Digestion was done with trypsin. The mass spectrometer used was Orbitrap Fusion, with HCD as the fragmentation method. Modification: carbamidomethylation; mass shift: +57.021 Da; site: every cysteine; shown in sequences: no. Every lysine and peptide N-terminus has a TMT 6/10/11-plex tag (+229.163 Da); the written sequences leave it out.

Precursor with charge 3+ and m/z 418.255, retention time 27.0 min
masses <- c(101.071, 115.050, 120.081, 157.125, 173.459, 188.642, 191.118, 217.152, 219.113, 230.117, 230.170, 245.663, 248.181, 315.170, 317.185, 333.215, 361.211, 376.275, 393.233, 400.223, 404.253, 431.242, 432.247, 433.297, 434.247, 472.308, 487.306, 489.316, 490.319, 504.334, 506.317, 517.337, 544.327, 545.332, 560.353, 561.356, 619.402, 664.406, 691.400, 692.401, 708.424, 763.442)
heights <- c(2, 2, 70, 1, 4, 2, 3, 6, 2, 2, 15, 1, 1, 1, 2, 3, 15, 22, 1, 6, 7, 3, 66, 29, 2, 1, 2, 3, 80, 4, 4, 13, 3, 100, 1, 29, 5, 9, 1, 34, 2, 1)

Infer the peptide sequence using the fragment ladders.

Precursor m/z 418.255, charge 3+, neutral mass 1251.743 Da.

Starting from water plus a proton (19.018), the y series reads from the C-terminus:
y1 376.275: +357.257 = K(+229.16)
y2 433.297: +57.022 = G
y3 490.319: +57.022 = G
y4 561.356: +71.037 = A
y5 708.424: +147.068 = F
Remainder from the last y ion to MH+: 544.33 = a stretch of undetermined residues

b series, reading in from the N-terminus, initial value a proton (1.007):
b1 361.211: +360.204 = M with the terminal +229.16
b2 432.247: +71.036 = A
b3 545.332: +113.085 = L/I
b4 692.401: +147.069 = F
b5 763.442: +71.041 = A
Subtract the last b ion from the whole peptide (MH+, less water): 471.30 = tentatively K(+229.16) + N, order unknown

Peptide matched to the spectrum: MALFAGGK, computed mass 1251.742 Da. Caveat: nothing in these steps tells L from I.

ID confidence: confident
Peaks accounted for:
mz,ion
376.275,y_1
188.642,y_1²⁺
433.297,y_2
217.152,y_2²⁺
490.319,y_3
245.663,y_3²⁺
561.356,y_4
708.424,y_5
361.211,b_1
432.247,b_2
545.332,b_3
692.401,b_4
763.442,b_5
472.308,y_3-H2O
544.327,y_4-NH3
691.400,y_5-NH3
333.215,a_1
404.253,a_2
517.337,a_3
664.406,a_4
115.050,internal GG
191.118,internal FA-CO
219.113,internal FA
120.081,immonium F
230.170,cleaved tag